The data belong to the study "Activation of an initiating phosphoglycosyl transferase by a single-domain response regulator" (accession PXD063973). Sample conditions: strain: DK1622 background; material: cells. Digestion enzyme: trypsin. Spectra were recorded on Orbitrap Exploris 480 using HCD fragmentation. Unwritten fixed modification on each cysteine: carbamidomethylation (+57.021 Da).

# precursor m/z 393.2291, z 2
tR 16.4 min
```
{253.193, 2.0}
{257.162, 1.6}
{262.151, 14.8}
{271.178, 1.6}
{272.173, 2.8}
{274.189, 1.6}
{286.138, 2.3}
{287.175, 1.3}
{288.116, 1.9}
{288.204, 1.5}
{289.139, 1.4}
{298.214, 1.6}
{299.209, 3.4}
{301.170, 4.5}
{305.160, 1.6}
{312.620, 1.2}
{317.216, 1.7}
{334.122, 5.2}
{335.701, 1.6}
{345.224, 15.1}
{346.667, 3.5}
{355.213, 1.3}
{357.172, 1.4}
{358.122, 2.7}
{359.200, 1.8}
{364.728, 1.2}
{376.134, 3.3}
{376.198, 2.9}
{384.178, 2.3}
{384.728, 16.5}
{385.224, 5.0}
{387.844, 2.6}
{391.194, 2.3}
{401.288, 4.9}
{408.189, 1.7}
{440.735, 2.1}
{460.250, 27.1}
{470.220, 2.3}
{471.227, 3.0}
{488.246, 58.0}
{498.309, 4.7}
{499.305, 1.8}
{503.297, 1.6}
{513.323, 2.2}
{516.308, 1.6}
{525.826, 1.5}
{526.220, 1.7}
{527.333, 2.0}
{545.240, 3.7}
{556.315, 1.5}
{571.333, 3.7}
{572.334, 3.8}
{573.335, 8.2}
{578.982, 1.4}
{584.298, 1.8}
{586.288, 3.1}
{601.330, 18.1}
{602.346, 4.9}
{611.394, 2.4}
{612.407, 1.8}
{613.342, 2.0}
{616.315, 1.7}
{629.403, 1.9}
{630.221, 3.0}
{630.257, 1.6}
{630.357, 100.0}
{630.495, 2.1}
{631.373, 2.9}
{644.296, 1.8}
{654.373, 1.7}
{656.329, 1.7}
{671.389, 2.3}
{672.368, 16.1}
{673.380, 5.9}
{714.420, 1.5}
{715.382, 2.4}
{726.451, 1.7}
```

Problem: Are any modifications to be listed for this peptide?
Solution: No reportable modification.

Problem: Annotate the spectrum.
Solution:
262.151,y2
391.194,y3
488.246,y4
601.330,y5
301.170,y5(2+)
672.368,y6
298.214,b3
584.298,y5-NH3

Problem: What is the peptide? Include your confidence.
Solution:
1. LALPESR | firm, 98%

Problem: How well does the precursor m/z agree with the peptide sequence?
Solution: The theoretical value, m/z 393.2294, yields a relative error of -0.8 ppm.

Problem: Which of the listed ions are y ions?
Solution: y2, y3, y4, y5 and y6.

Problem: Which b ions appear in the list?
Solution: b3.

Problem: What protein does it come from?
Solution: Glutamyl-tRNA reductase (hemA, Q1D8Z9), residues 21 to 27.